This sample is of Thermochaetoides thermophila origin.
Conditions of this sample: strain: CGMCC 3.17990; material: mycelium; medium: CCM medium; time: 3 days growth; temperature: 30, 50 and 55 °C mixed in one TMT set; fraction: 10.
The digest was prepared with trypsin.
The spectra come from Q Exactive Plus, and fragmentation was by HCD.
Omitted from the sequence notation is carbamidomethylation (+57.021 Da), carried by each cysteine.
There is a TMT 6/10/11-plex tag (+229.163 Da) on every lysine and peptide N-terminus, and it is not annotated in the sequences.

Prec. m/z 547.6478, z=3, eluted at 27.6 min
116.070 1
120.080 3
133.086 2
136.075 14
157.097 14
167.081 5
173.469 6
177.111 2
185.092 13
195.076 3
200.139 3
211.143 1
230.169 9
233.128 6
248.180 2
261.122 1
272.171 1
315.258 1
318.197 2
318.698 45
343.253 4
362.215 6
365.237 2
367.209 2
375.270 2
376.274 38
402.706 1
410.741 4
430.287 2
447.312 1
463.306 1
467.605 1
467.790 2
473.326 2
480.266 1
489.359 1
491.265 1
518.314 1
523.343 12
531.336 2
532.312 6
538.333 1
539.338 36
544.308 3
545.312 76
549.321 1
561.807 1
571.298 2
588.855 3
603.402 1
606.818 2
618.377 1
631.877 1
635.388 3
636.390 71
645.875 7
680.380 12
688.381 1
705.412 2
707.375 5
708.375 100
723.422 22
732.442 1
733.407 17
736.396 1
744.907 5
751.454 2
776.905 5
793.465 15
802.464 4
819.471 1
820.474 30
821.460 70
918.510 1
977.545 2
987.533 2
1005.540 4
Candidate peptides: {"LSDYLPSPYK": "99%"}
Molecular formula: C72[13C]8H123N13[15N]2O21
Theoretical neutral mass: 1639.9227 Da
Precursor error: -0.7 ppm
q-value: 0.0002
Taxon: Chaetomium thermophilum
Order not shown by the fragments: none
Fragment assignments: immonium Y 136.075, PS-CO internal 157.097, PS-H2O internal 167.081, PS internal 185.092, LP internal 211.143, whole tag 230.169, PY-CO internal 233.128, PY internal 261.122, a1 315.258, y3++ 318.698, b1 343.253, y4++ 362.215, y1 376.274, y5++ 410.741, b2 430.287, y2 539.338, b3 545.312, y3-H2O 618.377, y3 636.390, a4 680.380, y4-H2O 705.412, b4 708.375, y4 723.422, a5 793.465, y5-H2O 802.464, y5 820.474, b5 821.460, b6 918.510, a7 977.545, b7-H2O 987.533, b7 1005.540